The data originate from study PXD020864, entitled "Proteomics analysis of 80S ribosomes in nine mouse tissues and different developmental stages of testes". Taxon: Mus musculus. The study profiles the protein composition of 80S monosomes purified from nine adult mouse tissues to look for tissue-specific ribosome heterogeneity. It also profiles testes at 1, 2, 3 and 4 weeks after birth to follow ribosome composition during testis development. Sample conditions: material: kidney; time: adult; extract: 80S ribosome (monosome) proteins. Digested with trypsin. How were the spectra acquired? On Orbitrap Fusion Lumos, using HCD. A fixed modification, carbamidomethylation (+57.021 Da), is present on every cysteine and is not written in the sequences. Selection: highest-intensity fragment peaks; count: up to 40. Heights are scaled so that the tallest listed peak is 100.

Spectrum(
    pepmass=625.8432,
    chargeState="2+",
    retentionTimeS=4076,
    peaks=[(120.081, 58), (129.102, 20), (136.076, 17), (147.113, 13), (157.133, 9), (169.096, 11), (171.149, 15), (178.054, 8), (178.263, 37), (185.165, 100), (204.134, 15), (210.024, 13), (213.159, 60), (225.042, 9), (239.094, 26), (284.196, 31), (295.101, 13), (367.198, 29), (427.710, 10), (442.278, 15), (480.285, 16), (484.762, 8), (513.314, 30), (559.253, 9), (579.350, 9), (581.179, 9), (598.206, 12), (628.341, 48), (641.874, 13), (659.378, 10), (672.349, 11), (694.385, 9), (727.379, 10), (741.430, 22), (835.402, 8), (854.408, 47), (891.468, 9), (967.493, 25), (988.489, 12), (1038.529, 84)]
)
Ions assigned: y1-H2O at 129.10, imm(Y) at 136.08, y1 at 147.11, a2 at 185.17, y2 at 204.13, b2 at 213.16, b3 at 284.20, y3 at 367.20, y7^2+ at 427.71, y4 at 480.29, y5 at 579.35, y7 at 854.41, y8 at 967.49, y9 at 1038.53
Interpretation: LVALCDVLYGK (99%)
Error: -1.8 ppm; Intensity explained: 52%; Cleavages seen: 8 of 10; Order taken from the database: L1-V2, C5-D6